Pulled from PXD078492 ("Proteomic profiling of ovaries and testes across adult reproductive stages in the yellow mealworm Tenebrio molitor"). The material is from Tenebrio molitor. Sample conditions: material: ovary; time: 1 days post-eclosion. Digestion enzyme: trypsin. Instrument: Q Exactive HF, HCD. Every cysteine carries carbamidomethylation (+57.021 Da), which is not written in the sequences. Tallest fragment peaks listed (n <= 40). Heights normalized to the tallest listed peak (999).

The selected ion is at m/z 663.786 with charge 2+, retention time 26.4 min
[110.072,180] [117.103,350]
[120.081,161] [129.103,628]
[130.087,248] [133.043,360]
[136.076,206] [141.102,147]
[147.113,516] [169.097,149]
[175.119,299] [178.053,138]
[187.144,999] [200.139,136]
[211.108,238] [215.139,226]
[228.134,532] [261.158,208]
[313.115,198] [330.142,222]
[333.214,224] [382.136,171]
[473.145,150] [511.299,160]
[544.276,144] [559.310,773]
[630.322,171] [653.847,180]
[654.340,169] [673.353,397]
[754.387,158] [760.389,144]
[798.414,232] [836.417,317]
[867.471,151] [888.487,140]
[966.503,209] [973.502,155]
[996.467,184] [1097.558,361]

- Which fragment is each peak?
  147.113 [y(1) +K] | 333.214 [y(3) +SV] | 559.310 [y(5) +PE] | 673.353 [y(6) +N] | 836.417 [y(7) +Y] | 129.103 [y(1)-H2O] | 130.087 [y(1)-NH3] | 313.115 [b(3)-H2O] | 473.145 [b(4)-H2O] | 133.043 [immonium C(cam)] | 136.076 [immonium Y]

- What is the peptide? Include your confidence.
  1) ESNCYNPESVK 99%
Likely co-fragmented peptide: VQTELNEHLNK/2 at m/z 662.85, with 228.134 [b(2)] | 261.158 [y(2)] | 511.299 [y(4)] | 754.387 [y(6)] | 867.471 [y(7)] | 1097.558 [y(9)]